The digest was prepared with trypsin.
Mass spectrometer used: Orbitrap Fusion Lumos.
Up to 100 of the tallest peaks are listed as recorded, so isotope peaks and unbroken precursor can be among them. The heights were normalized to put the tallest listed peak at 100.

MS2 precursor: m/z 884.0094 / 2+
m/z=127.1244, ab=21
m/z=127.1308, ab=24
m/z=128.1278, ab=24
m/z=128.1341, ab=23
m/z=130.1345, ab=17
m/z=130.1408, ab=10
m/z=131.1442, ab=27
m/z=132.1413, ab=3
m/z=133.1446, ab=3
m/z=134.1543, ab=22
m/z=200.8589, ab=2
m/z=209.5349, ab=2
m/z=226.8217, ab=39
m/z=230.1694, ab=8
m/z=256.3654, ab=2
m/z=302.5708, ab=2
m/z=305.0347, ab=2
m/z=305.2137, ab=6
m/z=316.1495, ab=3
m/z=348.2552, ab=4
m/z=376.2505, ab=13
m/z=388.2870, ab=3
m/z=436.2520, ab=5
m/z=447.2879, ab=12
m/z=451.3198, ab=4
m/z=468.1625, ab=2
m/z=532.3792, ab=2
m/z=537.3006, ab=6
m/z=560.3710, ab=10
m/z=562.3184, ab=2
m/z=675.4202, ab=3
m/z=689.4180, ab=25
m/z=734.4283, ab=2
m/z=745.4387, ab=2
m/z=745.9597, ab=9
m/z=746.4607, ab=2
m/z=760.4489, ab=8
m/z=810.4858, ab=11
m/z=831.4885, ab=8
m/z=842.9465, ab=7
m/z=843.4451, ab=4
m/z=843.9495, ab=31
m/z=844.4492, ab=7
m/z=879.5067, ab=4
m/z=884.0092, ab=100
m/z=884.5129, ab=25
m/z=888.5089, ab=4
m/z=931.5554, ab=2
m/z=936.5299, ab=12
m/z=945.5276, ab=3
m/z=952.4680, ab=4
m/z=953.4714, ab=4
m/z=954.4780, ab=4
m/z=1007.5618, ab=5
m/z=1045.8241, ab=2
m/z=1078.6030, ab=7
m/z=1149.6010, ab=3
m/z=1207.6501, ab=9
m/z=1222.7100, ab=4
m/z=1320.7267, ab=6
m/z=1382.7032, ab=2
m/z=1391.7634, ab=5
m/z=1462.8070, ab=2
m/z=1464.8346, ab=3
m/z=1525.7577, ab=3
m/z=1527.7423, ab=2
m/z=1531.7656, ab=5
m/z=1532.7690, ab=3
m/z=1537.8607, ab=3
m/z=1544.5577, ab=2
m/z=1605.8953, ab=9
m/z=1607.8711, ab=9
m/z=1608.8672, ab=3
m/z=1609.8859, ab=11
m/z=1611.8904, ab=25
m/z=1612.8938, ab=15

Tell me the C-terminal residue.
Glutamate, i.e. E.

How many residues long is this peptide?
The peptide is 12 residues long.

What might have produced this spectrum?
1. [TMTpro]-AAIEAAGGK[TMTpro]IEE (prob. 99%)

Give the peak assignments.
- y5, 879.5067
- y6 +G, 936.5299
- y7 +A, 1007.5618
- y8 +A, 1078.6030
- y9 +E, 1207.6501
- y10 +I, 1320.7267
- y11 +A, 1391.7634
- b1 +[TMTpro]-A, 376.2505
- b2 +A, 447.2879
- b3 +I, 560.3710
- b4 +E, 689.4180
- b5 +A, 760.4489
- b6 +A, 831.4885
- b7 +G, 888.5089
- b8 +G, 945.5276
- b10++ +K[TMTpro]I, 745.9597
- b11++ +E, 810.4858
- a1, 348.2552
- a3, 532.3792
- prec++, 884.0092
- cleaved tag, 305.2137
- reporter ion, 127.1244
- reporter ion, 127.1308
- reporter ion, 128.1278
- reporter ion, 128.1341
- reporter ion, 130.1345
- reporter ion, 130.1408
- reporter ion, 131.1442
- reporter ion, 132.1413
- reporter ion, 133.1446
- reporter ion, 134.1543
- b10++ iso1, 746.4607
- prec++ iso1, 884.5129

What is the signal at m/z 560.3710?
m/z 560.3710 is b3: the first 3 residues (AAI), charge 1+.